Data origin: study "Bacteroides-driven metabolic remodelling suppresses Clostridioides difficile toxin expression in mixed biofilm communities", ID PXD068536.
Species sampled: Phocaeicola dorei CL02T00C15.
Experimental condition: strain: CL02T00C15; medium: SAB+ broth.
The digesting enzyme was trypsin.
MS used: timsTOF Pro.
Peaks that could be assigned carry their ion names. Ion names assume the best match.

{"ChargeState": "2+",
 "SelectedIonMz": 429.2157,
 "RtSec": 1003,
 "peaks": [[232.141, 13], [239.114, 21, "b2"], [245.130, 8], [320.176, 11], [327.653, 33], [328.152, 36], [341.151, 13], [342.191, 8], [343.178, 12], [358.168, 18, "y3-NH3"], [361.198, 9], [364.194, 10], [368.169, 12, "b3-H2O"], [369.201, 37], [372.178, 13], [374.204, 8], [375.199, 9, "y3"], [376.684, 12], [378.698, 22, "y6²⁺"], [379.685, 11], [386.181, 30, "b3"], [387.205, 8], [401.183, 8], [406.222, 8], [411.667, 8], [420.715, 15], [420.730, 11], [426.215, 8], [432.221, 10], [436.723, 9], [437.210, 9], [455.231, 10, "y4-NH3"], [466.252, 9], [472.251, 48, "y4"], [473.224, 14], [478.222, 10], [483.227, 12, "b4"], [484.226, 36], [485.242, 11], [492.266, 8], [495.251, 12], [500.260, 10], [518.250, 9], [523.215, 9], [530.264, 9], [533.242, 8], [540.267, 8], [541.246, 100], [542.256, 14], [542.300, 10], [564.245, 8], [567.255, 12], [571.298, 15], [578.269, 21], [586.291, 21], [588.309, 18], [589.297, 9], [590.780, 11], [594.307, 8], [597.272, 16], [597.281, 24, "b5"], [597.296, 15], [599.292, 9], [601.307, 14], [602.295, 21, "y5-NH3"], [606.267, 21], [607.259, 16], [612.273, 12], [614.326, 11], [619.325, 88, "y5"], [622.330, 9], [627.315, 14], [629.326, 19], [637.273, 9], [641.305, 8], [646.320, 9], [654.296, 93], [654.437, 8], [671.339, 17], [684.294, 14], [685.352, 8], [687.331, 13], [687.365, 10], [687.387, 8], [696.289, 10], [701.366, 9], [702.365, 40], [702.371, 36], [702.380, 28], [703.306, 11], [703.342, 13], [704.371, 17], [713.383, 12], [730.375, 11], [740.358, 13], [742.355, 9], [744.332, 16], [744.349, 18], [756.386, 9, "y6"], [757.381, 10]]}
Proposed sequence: THFPNNK
Estimated confidence: 0.95
Other candidates: n/a
Mods: none
Formula: C38H56N12O11
Intensity explained: 20%
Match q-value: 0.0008
Residues whose order the peaks leave open: N6-K7